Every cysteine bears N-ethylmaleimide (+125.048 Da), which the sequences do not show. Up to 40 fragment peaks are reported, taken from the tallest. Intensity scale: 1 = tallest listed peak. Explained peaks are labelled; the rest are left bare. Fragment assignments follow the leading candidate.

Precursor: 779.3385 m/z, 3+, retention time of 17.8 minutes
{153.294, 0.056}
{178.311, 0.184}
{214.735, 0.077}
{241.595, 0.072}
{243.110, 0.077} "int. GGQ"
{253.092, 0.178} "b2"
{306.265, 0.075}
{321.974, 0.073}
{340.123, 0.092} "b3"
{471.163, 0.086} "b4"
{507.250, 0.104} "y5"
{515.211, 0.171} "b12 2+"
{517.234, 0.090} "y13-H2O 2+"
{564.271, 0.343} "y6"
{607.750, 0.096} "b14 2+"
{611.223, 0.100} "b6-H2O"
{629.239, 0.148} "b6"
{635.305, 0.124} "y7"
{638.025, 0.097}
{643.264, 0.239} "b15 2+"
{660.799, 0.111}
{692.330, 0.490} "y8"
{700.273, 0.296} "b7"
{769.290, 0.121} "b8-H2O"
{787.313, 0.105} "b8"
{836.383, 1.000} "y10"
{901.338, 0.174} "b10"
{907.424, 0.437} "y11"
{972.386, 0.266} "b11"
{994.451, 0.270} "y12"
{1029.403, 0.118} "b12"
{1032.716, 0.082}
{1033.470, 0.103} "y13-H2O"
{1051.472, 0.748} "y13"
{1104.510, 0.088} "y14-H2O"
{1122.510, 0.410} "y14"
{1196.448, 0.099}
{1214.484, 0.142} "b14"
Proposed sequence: DHSMSAASGGAGGQAGSAGSGAGGSSTR - 90%
Mods: none; Monoisotopic mass: 2334.9843 Da; Explained intensity: 88%; Backbone bonds with an ion: 18 of 27; Measured neutral mass: 2334.994 Da

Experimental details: The study's record names Yarrowia lipolytica and Rhodotorula toruloides. The sample: strain: IFO0880; material: cells; method: label-free data-dependent acquisition, Orbitrap Fusion Lumos. Peptides were generated by digestion with trypsin. Fragmentation mode: HCD.